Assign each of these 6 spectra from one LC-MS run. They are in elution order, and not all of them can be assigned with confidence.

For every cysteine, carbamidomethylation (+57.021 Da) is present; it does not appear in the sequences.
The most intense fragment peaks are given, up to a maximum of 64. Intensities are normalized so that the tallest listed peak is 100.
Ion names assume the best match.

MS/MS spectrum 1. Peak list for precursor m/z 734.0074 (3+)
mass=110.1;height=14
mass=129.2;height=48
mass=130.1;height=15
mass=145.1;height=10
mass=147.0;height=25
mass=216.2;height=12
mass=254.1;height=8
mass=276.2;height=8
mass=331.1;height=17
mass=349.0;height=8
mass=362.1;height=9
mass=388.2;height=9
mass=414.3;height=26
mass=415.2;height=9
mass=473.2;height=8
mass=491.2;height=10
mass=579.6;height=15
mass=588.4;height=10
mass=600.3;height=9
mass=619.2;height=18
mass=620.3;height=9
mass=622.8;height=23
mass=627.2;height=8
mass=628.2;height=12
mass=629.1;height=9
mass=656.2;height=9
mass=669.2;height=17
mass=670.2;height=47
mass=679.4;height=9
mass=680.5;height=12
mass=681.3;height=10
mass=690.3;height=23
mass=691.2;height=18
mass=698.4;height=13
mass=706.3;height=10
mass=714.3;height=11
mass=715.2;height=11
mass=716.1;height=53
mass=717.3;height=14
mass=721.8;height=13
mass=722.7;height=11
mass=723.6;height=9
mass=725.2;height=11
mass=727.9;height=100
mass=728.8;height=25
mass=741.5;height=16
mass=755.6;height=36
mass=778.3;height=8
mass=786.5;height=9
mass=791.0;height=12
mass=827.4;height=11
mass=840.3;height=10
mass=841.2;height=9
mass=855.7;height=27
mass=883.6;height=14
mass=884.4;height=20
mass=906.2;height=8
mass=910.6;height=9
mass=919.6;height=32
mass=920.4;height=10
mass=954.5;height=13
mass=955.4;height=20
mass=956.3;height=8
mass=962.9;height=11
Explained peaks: y_1 at 147.0 | y_3 at 362.1 | y_6 at 619.2 | y_7 at 690.3 | y_8 at 827.4 | y_8^2 at 414.3 | y_11^2 at 579.6 | y_12^2 at 622.8 | y_13^2 at 680.5 | y_15^2 at 786.5 | b_2 at 254.1 | b_5 at 628.2 | b_6 at 725.2 | b_7 at 840.3 | b_8 at 955.4 | b_13^2 at 755.6 | b_14^2 at 791.0 | b_15^2 at 855.7 | b_17^2 at 919.6 | b_18^2 at 962.9 | y_5-17 at 473.2 | a_1 at 129.2 | prec-18^3 at 727.9 | Imm-H at 110.1 | y_6+i at 620.3 | b_8+i at 956.3
Best match: RPWTSPDDSSQDHAEGASKK via the M+1 peak [confident]
PTMs: none; Formula: C91H139N29O35; Bonds covered: 13 of 19

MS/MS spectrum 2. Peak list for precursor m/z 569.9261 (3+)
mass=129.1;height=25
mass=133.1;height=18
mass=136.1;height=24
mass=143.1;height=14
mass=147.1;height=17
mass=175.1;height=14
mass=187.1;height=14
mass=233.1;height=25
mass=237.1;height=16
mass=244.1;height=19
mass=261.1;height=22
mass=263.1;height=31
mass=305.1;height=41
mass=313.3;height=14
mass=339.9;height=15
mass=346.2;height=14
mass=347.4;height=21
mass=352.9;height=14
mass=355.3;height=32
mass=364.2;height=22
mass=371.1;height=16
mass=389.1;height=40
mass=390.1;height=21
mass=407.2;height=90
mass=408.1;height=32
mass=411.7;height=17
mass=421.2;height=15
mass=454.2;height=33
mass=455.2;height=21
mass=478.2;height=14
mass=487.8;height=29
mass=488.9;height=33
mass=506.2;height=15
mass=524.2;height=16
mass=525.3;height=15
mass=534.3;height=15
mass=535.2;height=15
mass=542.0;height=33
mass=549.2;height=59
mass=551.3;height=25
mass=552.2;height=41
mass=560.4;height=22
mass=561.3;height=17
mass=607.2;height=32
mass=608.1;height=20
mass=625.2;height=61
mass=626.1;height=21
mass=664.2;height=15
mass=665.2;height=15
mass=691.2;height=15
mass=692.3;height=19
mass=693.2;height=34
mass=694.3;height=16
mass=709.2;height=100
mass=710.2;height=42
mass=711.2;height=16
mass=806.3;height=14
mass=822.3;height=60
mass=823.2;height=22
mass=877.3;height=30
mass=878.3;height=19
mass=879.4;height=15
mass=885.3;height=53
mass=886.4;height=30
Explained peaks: y_1 at 147.1 | y_3 at 364.2 | y_5 at 549.2 | y_6 at 709.2 | y_6^2 at 355.3 | y_7 at 822.3 | y_7^2 at 411.7 | y_9^2 at 542.0 | b_2 at 237.1 | b_5 at 524.2 | b_6 at 625.2 | b_6^2 at 313.3 | b_8 at 885.3 | y_6-18 at 691.2 | b_5-18 at 506.2 | b_6-18 at 607.2 | Imm-Y at 136.1 | b_6+i at 626.1 | y_6+i at 710.2 | y_7+i at 823.2 | b_8+i at 886.4
Best match: VHTGETPYLCGQCGK via the M+1 peak [confident]
PTMs: only the fixed ones; Formula: C71H111N21O24S2; Bonds covered: 8 of 14

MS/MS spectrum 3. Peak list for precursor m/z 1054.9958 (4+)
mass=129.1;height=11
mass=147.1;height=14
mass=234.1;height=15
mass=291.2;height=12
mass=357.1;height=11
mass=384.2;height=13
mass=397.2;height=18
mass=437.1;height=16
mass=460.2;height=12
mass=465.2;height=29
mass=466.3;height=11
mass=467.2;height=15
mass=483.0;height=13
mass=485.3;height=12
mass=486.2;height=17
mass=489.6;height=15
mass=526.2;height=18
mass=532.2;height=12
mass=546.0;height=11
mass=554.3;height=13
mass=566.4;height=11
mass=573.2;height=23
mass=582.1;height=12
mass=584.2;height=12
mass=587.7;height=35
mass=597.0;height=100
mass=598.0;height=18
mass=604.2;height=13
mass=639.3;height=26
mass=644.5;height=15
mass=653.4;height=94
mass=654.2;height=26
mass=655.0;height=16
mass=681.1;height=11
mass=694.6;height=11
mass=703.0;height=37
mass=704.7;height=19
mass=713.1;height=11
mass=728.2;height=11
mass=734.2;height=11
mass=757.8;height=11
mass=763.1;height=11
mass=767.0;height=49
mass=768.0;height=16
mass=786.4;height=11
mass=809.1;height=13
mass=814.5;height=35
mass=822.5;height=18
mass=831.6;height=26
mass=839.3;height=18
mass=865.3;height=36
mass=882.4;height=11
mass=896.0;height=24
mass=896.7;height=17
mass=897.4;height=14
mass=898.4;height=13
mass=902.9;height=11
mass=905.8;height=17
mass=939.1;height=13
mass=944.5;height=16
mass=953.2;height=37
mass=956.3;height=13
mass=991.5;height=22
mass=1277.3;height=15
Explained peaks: y_1 at 147.1 | y_2 at 234.1 | y_3 at 397.2 | y_4 at 526.2 | y_5 at 654.2 | y_6^2 at 384.2 | y_14^2 at 814.5 | y_15^2 at 865.3 | b_4 at 465.2 | b_8 at 839.3 | b_10^2 at 532.2 | b_11^2 at 597.0 | b_13^2 at 703.0 | b_14^2 at 767.0 | b_15^2 at 831.6 | b_17^2 at 953.2 | b_12^2 or b_6 at 653.4 | b_4+i at 466.3
Best match: VDLHTSGEHSELVQEENLSPGTQTPSNDKTSMLQEYSK via the M+1 peak [probable]
PTMs: none; Formula: C176H279N49O69S; Bonds covered: 16 of 37

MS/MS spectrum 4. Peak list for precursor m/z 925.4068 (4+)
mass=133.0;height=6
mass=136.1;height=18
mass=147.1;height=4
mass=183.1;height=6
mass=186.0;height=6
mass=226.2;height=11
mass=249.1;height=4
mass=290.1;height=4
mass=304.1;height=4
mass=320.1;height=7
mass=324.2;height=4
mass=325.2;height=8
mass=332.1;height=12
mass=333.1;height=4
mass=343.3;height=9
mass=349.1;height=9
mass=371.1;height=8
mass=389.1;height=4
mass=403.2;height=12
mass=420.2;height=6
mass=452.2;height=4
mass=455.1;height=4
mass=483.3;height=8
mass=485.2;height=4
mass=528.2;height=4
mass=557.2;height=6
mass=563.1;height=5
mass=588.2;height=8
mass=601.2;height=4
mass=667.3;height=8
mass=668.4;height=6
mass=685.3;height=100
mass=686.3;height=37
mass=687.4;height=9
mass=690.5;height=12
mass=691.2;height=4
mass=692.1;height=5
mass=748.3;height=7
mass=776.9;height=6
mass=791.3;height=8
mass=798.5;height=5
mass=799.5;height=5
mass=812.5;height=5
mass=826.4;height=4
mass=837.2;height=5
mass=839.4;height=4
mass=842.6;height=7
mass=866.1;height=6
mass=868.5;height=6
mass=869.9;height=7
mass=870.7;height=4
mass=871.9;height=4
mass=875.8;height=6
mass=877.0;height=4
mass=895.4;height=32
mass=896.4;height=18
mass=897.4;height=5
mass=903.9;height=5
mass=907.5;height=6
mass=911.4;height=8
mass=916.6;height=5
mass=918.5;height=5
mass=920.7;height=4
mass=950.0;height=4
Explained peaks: y_1 at 147.1 | y_5 at 588.2 | y_6 at 685.3 | y_6^2 at 343.3 | y_7 at 798.5 | y_8 at 895.4 | y_12^2 at 690.5 | b_2 at 186.0 | b_3 at 349.1 | b_4 at 420.2 | y_6-18 at 667.3 | b_3-17 at 332.1 | b_4-17 at 403.2 | Imm-Y at 136.1 | y_6+i at 686.3 | y_8+i at 896.4
Best match: QGYACEVCAFSCHVSCKDSAPQVCPIPPEQSK via the M+2 peak [probable]
PTMs: only the fixed ones; Formula: C154H238N44O52S5; Bonds covered: 9 of 31

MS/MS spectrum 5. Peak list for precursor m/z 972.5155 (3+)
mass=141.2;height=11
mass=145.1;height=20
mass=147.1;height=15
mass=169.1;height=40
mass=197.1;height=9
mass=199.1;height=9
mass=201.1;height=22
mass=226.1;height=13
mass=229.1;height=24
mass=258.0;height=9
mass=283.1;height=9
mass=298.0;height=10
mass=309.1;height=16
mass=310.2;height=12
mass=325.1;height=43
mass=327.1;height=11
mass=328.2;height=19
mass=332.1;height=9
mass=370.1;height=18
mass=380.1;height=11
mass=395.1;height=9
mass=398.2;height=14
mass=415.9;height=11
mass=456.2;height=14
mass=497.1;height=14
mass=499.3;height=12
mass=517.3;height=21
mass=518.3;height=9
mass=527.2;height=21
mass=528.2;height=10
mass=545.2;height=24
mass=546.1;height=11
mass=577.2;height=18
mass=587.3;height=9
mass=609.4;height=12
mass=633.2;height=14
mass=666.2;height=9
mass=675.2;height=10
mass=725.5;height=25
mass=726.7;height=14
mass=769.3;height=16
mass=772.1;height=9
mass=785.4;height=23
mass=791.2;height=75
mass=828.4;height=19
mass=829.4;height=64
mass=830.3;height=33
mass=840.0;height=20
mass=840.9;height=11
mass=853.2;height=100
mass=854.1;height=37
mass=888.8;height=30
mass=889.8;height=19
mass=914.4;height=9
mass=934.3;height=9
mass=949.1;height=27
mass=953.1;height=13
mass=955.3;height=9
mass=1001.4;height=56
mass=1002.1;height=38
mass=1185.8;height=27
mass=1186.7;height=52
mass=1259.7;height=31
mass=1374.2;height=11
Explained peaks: y_8 at 828.4 | y_14^2 at 725.5 | y_15^2 at 769.3 | y_17^2 at 853.2 | y_18^2 at 888.8 | y_20^2 at 1001.4 | y_24^2 at 1185.8 | y_24^3 at 791.2 | y_25^3 at 840.0 | y_28^2 at 1374.2 | b_2 at 169.1 | b_5 at 398.2 | b_6 at 545.2 | b_10 at 914.4 | b_5-18 at 380.1 | a_2 at 141.2 | a_6 at 517.3 | b_6+i at 546.1
Best match: APAGTFPGSQPQAPASPSLPARPPAPPPPR via the M+1 peak [probable]
PTMs: none; Formula: C132H204N38O37; Bonds covered: 9 of 29

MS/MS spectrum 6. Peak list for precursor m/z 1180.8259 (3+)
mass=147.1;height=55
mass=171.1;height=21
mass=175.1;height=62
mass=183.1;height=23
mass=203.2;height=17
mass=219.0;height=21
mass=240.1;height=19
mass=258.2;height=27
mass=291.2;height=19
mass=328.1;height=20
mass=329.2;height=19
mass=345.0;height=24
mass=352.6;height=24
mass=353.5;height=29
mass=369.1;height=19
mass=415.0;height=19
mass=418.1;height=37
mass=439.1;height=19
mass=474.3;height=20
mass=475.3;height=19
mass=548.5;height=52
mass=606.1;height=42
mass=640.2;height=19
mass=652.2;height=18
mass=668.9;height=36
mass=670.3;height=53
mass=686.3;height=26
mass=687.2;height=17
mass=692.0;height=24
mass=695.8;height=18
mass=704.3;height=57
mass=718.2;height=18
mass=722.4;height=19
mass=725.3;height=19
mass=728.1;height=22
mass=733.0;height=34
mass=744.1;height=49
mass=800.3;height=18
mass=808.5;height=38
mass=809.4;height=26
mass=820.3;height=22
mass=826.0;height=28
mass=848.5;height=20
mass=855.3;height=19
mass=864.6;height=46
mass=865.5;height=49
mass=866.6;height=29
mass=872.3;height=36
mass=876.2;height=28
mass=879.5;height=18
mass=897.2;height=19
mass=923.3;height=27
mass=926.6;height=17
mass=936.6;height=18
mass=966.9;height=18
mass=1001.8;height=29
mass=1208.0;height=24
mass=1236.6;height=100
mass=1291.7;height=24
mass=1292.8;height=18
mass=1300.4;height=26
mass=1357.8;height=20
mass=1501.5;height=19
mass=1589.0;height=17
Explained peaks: y_1 at 175.1 | y_3 at 418.1 | y_7 at 820.3 | y_9^2 at 548.5 | y_14^2 at 865.5 | y_21^2 at 1208.0 | y_22^2 at 1236.6 | y_23^2 at 1300.4 | y_24^2 at 1357.8 | y_29^2 at 1589.0 | b_9 at 826.0 | b_18^2 at 848.5 | b_4-18 at 345.0 | a_2 at 147.1 | b_7-18 or y_10^2 at 606.1 | y_12^2 or y_19^3 at 744.1 | b_10-17 or y_15^2 at 923.3 | y_17^2 or y_27^3 at 1001.8
Best match: SSTSSSSSDNQGPSVEGTDLEFEDFEDN[Deamidated]GDRSR via the M+1 peak [likely]; alternatively SSTSSSSSDNQGPSVEGTDLEFEDFEDNGDRSR via the M+2 peak [unlikely]
A deamidated peptide is hard to tell from a heavier isotope of the unmodified one.

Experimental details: Species sampled: Mus musculus. The study asks how the piRNA-guided protein MIWI2 directs de novo DNA methylation of young transposable elements in male foetal germ cells. Anti-HA affinity purifications from foetal testes of mice carrying HA-tagged SPOCD1 were compared with the same purification from wild-type testes to find SPOCD1-associated proteins, with lysates treated with benzonase. The sample was digested using trypsin. The instrument in this experiment was Orbitrap Fusion Lumos; ions were fragmented by HCD. Fragments were measured at unit resolution, so match them within 0.5 m/z.